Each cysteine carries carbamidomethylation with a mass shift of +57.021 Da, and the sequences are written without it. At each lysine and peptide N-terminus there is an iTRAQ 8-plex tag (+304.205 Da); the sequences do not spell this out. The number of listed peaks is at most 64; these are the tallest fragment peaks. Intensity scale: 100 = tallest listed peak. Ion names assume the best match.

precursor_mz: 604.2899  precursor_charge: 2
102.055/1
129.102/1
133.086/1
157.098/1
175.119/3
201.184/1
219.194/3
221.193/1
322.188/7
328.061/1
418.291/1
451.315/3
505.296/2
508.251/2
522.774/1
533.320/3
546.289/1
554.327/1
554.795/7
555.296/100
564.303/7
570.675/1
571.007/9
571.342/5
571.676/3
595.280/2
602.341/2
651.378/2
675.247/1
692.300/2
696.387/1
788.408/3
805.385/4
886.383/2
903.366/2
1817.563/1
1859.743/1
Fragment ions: 175.119 y1; 322.188 y2; 508.251 y4; 675.247 y5; 418.291 b1; 533.320 b2; 886.383 b5; 692.300 y6-H3PO4; 602.341 b3-H3PO4; 788.408 b5-H3PO4; 555.296 precursor-H3PO4++; 595.280 precursor-H2O++; 102.055 immonium E
First choice: LDS(ph)GEFR (firm)
Chemical formula: C42[13C]7H79N13[15N]O19P
Calculated mass: 1206.5589 Da
Mass error: +5.3 ppm

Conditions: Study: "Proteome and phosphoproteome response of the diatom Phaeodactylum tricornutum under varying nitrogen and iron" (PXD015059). The sample analysed here came from Phaeodactylum tricornutum. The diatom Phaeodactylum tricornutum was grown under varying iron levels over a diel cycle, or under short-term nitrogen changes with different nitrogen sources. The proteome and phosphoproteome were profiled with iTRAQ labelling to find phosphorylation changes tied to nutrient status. Sample details: material: cells; fraction: fraction 2. Data were collected on LTQ Orbitrap Velos.